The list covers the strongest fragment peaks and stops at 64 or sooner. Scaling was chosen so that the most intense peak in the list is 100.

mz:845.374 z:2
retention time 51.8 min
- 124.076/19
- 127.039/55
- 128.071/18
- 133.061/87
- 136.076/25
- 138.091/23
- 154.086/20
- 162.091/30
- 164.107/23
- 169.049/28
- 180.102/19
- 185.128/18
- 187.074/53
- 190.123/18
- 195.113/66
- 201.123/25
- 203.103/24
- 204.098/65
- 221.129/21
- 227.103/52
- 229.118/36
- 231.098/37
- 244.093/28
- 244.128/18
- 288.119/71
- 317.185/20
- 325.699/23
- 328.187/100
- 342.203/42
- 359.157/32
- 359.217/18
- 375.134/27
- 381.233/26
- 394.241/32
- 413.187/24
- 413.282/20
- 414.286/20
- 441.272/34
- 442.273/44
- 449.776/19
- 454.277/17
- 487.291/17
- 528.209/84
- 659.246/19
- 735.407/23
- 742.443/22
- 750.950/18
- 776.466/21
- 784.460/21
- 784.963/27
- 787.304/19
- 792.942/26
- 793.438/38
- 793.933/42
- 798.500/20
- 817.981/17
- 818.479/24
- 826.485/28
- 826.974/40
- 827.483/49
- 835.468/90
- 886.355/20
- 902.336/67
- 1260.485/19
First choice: TEGAPEWDMQDLLAN
Probability correct: 0.99
Calculated mass: 1688.7352 Da | Backbone bonds with an ion: 8 of 14 | Protein: glucan 1,3-beta-glucosidase (AA0117_g8898, A0A177DD91) | Cleavage: one end was not made by the enzyme | Stretches of unproven order: T1-E2, P5-D8, M9-D11
Annotation:
- 124.076/19 unknown
- 127.039/55 unknown
- 128.071/18 unknown
- 133.061/87 y1
- 136.076/25 unknown
- 138.091/23 unknown
- 154.086/20 unknown
- 162.091/30 unknown
- 164.107/23 unknown
- 169.049/28 unknown
- 180.102/19 unknown
- 185.128/18 unknown
- 187.074/53 y2-NH3
- 190.123/18 unknown
- 195.113/66 unknown
- 201.123/25 unknown
- 203.103/24 a2
- 204.098/65 y2
- 221.129/21 unknown
- 227.103/52 unknown
- 229.118/36 unknown
- 231.098/37 b2
- 244.093/28 unknown
- 244.128/18 unknown
- 288.119/71 b3
- 317.185/20 y3
- 325.699/23 unknown
- 328.187/100 unknown
- 342.203/42 internal DLL
- 359.157/32 b4
- 359.217/18 unknown
- 375.134/27 internal DMQ
- 381.233/26 unknown
- 394.241/32 unknown
- 413.187/24 unknown
- 413.282/20 unknown
- 414.286/20 unknown
- 441.272/34 unknown
- 442.273/44 unknown
- 449.776/19 unknown
- 454.277/17 unknown
- 487.291/17 unknown
- 528.209/84 internal PEWD
- 659.246/19 internal PEWDM
- 735.407/23 unknown
- 742.443/22 unknown
- 750.950/18 unknown
- 776.466/21 unknown
- 784.460/21 unknown
- 784.963/27 unknown
- 787.304/19 internal PEWDMQ
- 792.942/26 unknown
- 793.438/38 unknown
- 793.933/42 unknown
- 798.500/20 unknown
- 817.981/17 unknown
- 818.479/24 unknown
- 826.485/28 unknown
- 826.974/40 unknown
- 827.483/49 unknown
- 835.468/90 unknown
- 886.355/20 b8
- 902.336/67 unknown
- 1260.485/19 b11

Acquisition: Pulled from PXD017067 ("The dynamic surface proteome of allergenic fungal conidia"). Live conidia washed in ammonium bicarbonate, shaved with trypsin for 5 min, filtered and dried; secreted proteins purified by C4 SPE and digested. Nano-RSLC C18 reversed-phase, Q Exactive Plus/HF, positive mode, Top10 DDA with HCD. Proteins were cut into peptides with trypsin.